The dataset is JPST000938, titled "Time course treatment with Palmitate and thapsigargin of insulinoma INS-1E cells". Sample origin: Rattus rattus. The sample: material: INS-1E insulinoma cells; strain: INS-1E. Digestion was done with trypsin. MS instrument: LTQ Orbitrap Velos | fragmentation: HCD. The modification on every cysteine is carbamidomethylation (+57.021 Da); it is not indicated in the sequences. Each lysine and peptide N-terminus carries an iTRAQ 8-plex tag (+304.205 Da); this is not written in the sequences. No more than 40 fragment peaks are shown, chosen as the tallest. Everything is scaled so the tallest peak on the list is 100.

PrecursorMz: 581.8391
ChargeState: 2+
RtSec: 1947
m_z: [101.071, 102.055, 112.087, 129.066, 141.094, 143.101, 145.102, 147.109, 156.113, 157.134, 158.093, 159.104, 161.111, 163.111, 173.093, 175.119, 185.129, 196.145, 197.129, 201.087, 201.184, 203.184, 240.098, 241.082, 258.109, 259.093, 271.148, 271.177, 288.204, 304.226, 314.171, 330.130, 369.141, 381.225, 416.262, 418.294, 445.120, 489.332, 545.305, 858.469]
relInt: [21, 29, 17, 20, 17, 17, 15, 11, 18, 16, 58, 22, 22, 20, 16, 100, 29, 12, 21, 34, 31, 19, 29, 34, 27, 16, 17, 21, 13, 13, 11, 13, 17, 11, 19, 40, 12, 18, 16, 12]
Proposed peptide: LAEEQLR (near certain)
Chemical formula: C43[13C]7H87N14[15N]O16; Calculated mass: 1161.6660 Da; Precursor mass error: -2.1 ppm; Share of listed intensity explained: 41%; Backbone bonds with an ion: 6 of 6; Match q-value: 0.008; Precursor neutral mass: 1161.664 Da
Assignments: 101.071 [Q immonium], 102.055 [E immonium], 112.087 [R-NH3 immonium], 158.093 [y1-NH3], 175.119 [y1], 271.177 [y2-NH3], 288.204 [y2], 330.130 [int(AEE)], 416.262 [y3], 418.294 [b1], 489.332 [b2], 545.305 [y4]